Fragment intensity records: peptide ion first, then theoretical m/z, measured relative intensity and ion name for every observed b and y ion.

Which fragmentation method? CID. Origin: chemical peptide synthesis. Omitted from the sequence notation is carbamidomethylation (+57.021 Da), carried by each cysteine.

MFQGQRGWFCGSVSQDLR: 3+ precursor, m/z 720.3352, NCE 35
202.119 1 y_3^2
266.148 3 y_4^2
279.116 8 b_2
288.203 27 y_2
309.664 3 y_5^2
359.198 4 y_6^2
374.682 7 b_6^2
403.192 6 b_7^2
403.230 6 y_3
407.175 15 b_3
431.225 5 y_8^2
464.196 9 b_4
496.232 23 b_8^2
511.240 24 y_9^2
531.289 16 y_4
569.766 18 b_9^2
584.774 41 y_10^2
592.255 21 b_5
618.321 100 y_5
649.781 51 b_10^2
677.814 46 y_11^2
678.292 65 b_11^2
706.325 64 y_12^2
717.389 1 y_6
748.356 28 b_6
771.342 58 b_13^2
784.375 23 y_13^2
804.421 27 y_7
805.377 20 b_7
814.858 21 b_14^2
848.405 12 y_14^2
861.442 56 y_8
876.915 98 y_15^2
936.401 57 b_16^2
940.945 88 y_16^2
991.457 28 b_8
1014.479 28 y_17^2
1021.473 35 y_9
1138.525 13 b_9
1168.542 17 y_10
1298.556 1 b_10
1354.621 3 y_11
1355.577 1 b_11
1411.642 2 y_12
1442.609 1 b_12

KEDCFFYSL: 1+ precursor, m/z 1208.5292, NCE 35
373.172 2 b_3
382.197 1 y_3
529.266 1 y_4
533.202 4 b_4
676.334 1 y_5
680.271 13 b_5
827.339 36 b_6
836.365 5 y_6
951.392 1 y_7
990.403 100 b_7
1077.435 54 b_8
1080.434 1 y_8

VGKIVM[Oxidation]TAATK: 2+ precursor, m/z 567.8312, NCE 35
246.145 1 y_5^2
248.160 7 y_2
249.176 2 b_5^2
285.192 19 b_3
319.198 7 y_3
322.694 1 b_6^2
369.197 1 y_7^2
373.217 1 b_7^2
390.235 6 y_4
398.276 59 b_4
489.786 68 y_9^2
491.282 14 y_5
494.778 3 b_10^2
497.345 17 b_5
518.297 76 y_10^2
638.318 27 y_6
644.380 6 b_6
737.386 100 y_7
745.428 4 b_7
816.465 8 b_8
850.470 76 y_8
887.502 12 b_9
978.565 3 y_9
988.550 12 b_10
1035.587 1 y_10

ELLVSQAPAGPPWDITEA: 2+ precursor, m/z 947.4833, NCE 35
320.145 4 y_3
356.218 4 b_3
433.229 1 y_4
455.286 12 b_4
542.318 3 b_5
548.256 2 y_5
670.377 20 b_6
734.336 1 y_6
741.414 72 b_7
831.388 1 y_7
838.467 13 b_8
909.504 23 b_9
928.441 23 y_8
966.525 14 b_10
985.463 25 y_9
1056.500 5 y_10
1063.578 2 b_11
1153.552 100 y_11
1160.631 1 b_12
1224.589 33 y_12
1346.710 5 b_13
1352.648 3 y_13
1439.680 28 y_14
1461.737 1 b_14
1538.749 3 y_15
1574.821 11 b_15
1675.869 4 b_16
1764.917 1 y_17